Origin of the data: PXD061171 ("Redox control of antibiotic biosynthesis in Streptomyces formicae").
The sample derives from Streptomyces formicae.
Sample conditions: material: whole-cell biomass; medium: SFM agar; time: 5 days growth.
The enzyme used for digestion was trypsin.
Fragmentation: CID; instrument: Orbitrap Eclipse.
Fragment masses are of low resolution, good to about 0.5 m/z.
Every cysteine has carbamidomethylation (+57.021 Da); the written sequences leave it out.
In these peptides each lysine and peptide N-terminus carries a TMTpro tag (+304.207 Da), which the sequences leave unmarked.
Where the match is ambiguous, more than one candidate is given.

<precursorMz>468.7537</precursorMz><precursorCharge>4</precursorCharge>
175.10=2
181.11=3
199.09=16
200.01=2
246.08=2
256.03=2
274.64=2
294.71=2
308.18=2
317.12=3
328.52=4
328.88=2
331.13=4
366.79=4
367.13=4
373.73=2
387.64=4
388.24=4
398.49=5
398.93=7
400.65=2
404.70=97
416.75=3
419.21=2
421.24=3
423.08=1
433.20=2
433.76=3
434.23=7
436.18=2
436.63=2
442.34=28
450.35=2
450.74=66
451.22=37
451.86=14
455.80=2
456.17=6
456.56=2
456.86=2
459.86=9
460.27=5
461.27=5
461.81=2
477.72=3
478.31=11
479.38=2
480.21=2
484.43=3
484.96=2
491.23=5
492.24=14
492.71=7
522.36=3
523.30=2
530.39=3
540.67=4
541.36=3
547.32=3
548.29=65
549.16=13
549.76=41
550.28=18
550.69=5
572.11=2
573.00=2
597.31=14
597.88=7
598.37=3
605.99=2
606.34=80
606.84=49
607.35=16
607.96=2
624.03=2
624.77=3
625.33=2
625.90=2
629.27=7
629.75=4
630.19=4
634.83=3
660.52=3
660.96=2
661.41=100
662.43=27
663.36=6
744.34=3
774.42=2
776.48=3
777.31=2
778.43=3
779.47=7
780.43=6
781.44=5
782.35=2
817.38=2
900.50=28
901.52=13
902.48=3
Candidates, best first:
1) WGLAHEVLDSDGIR (firm, 98%)
Molecular formula: C77[13C]7H131N21[15N]2O25; Monoisotopic mass: 1870.9862 Da; Error: -0.3 ppm; Matched intensity: 44%; Bonds covered: 6 of 13
Peaks accounted for: 460.27: y4, 547.32: y5, 388.24: y7^2, 404.70: y11^3, 491.23: b1, 548.29: b2, 661.41: b3, 549.76: b7^2, 442.34: y12^3 or y4-18, 606.34: y11^2 or b8^2, 549.16: b2 M+1